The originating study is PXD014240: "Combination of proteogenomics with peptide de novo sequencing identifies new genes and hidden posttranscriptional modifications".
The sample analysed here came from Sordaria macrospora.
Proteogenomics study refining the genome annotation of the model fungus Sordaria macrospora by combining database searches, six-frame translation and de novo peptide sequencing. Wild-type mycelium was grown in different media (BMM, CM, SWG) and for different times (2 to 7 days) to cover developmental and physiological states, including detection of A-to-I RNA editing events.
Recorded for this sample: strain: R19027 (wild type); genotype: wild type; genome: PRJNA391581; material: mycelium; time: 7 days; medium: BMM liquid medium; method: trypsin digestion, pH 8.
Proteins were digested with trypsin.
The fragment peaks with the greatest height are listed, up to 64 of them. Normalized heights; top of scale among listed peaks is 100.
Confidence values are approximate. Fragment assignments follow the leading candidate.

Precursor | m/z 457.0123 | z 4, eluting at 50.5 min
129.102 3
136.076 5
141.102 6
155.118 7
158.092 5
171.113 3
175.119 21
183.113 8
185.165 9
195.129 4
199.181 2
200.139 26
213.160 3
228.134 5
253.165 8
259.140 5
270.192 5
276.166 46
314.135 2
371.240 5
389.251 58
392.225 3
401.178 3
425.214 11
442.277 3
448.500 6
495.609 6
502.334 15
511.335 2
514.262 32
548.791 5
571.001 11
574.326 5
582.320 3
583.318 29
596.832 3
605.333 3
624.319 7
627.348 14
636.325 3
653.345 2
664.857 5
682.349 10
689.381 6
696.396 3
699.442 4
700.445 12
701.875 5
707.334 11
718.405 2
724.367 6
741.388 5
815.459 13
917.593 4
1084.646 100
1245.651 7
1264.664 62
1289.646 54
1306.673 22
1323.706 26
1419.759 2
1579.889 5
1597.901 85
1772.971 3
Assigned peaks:
mz,ion
1084.646,y9
1597.901,y13
389.251,y3
276.166,y2
514.262,int LRED
1323.706,b11
200.139,a2
1306.673,b11-NH3
175.119,y1
502.334,y4
815.459,y7
571.001,y14^3+
724.367,b6-NH3
495.609,y12^3+
1579.889,y13-H2O
259.140,y2-NH3
228.134,b2
371.240,y3-H2O
741.388,b6
270.192,int LR
158.092,y1-NH3
664.857,y11^2+
195.129,y3^2+
401.178,int RED
653.345,b11-H2O^2+
1419.759,b12-NH3
718.405,y6
314.135,int PTD
Proposed peptides:
1. NLLREDIRPTDILTR 0.99
Elemental formula: C78H137N25O25 | Precursor mass error: -0.9 ppm | Explained intensity: 61% | Cleavages seen: 11 of 14 | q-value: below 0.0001 | Precursor neutral mass: 1824.020 Da | Residues whose order the peaks leave open: E5-D6, I7-R8, T10-D11